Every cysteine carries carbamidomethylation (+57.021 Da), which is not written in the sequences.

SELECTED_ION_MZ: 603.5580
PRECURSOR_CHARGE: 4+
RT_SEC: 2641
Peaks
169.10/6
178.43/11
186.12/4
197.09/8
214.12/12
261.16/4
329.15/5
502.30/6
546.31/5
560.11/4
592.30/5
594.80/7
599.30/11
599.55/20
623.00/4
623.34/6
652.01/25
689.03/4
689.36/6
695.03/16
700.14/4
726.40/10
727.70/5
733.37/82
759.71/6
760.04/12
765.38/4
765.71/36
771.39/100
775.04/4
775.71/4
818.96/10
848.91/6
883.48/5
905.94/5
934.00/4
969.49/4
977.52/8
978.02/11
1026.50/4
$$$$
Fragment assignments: 261.16 = y2 +NK, 502.30 = y4 +IQ, 726.40 = y12++, 818.96 = y14++ +GK, 546.31 = y14+++, 883.48 = y15++ +E, 934.00 = y16++ +T, 623.00 = y16+++, 977.52 = y17++ +S, 652.01 = y17+++, 695.03 = y18+++ +E, 733.37 = y19+++ +D, 771.39 = y20+++ +N, 214.12 = b2 +VN, 329.15 = b3 +D, 197.09 = b2-NH3, 186.12 = a2, 599.30 = precursor-NH3++++, 599.55 = precursor-NH3++++ isotope, 623.34 = y16+++ isotope, 978.02 = y17++ isotope
Best match: VNDESTEGKTSYRLTLDIQNK, 99%
Molecular formula: C101H167N29O39; Monoisotopic mass: 2410.1976 Da; Matched intensity: 72%; Protein match: Apolipoprotein B-100 (APOB, P04114); Location: 1079-1099; Measured neutral mass: 2410.203 Da

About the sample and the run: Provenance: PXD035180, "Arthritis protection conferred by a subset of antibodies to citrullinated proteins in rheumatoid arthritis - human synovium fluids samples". Organism of origin: Homo sapiens. Peptides were generated by digestion with trypsin. How were the spectra acquired? On Orbitrap Fusion Lumos, using HCD.